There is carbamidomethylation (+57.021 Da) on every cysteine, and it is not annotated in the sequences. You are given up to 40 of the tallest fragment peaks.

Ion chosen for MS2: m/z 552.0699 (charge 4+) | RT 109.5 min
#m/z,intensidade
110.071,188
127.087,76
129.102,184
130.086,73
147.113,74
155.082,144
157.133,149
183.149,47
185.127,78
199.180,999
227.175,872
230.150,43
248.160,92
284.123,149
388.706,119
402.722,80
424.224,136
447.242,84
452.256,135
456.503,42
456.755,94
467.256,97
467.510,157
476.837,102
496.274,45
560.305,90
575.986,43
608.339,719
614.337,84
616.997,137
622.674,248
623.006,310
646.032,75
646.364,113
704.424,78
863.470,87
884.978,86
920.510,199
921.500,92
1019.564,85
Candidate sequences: {"[Carbamyl]-LLLPGELAKHAVSEGTKAVTK": "80%", "LLLPGELAK[Carbamyl]HAVSEGTKAVTK": "10%"}
The doubt is over which residue is modified.
Measured neutral mass: 2204.250 Da
Annotated peaks, taking the likeliest candidate:
608.339	y18(3+)
920.510	y9
110.071	imm(H)
129.102	a1
284.123	PGE internal
646.364	y19(3+) M+1
248.160	y2
921.500	b18-17(2+)
863.470	y17(2+)
1019.564	y10
614.337	y12(2+)
704.424	y7
646.032	y19(3+)
147.113	y1
130.086	y1-17
575.986	y17(3+)
230.150	y2-18
456.503	y18(4+)

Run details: The specimen is from Homo sapiens. Sample conditions: material: UPS1 protein standard spike-in; dose: 600 fmol UPS1; method: Q Exactive shotgun LC-MS/MS. Digestion: trypsin. The experiment used HCD for fragmentation.